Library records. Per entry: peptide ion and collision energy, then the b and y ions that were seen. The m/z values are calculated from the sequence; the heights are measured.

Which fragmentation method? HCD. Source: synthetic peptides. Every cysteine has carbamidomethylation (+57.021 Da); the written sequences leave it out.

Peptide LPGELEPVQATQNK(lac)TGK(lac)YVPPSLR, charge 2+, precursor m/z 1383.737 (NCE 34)
175.119 | 107 (y1);
211.144 | 38 (b2);
288.203 | 40 (y2);
397.208 | 177 (b4);
472.288 | 48 (y4);
569.341 | 999 (y5);
639.335 | 78 (b6);
668.409 | 71 (y6);
831.472 | 60 (y7);
1088.610 | 56 (y9)

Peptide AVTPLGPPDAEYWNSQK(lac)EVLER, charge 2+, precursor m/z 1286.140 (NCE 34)
171.113 | 199 (b2);
175.119 | 494 (y1);
272.160 | 141 (b3);
304.162 | 215 (y2);
369.213 | 145 (b4);
417.246 | 320 (y3);
516.314 | 254 (y4);
539.319 | 99 (b6);
645.357 | 181 (y5);
845.473 | 201 (y6);
973.531 | 115 (y7);
1016.984 | 999 (y16^2+);
1045.495 | 70 (y17^2+);
1060.563 | 311 (y8);
1150.563 | 126 (y19^2+);
1174.606 | 538 (y9);
1360.686 | 485 (y10);
1523.749 | 463 (y11);
1652.792 | 188 (y12);
1723.829 | 335 (y13);
1838.856 | 77 (y14);
1935.908 | 141 (y15)

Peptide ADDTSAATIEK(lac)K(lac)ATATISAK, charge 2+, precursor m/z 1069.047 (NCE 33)
147.113 | 853 (y1);
187.071 | 339 (b2);
218.150 | 300 (y2);
305.182 | 932 (y3);
403.146 | 476 (b4);
418.266 | 203 (y4);
490.178 | 180 (b5);
519.314 | 599 (y5);
561.215 | 204 (b6);
590.351 | 331 (y6);
646.359 | 235 (y11^2+);
691.398 | 677 (y7);
762.436 | 660 (y8);
962.552 | 938 (y9);
1162.668 | 499 (y10);
1291.710 | 999 (y11);
1404.794 | 556 (y12);
1505.842 | 638 (y13);
1576.879 | 556 (y14)

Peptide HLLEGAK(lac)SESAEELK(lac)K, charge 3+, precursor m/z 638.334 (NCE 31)
147.113 | 483 (y1);
251.150 | 362 (b2);
275.653 | 20 (b5^2+);
295.181 | 8 (y4^2+);
347.229 | 483 (y2);
364.234 | 80 (b3);
411.229 | 183 (b7^2+);
438.737 | 37 (y7^2+);
454.745 | 100 (b8^2+);
460.313 | 176 (y3);
493.277 | 211 (b4);
519.267 | 20 (b9^2+);
550.298 | 112 (b5);
589.356 | 250 (y4);
621.336 | 999 (b6);
646.833 | 35 (y10^2+);
718.398 | 330 (y5);
775.383 | 12 (y13^2+);
789.435 | 194 (y6);
821.452 | 425 (b7);
876.467 | 668 (y7);
883.944 | 9 (b15^2+);
908.484 | 95 (b8);
1037.526 | 35 (b9);
1092.542 | 212 (y9);
1124.558 | 18 (b10);
1195.595 | 9 (b11);
1420.717 | 8 (y12);
1453.681 | 40 (b13)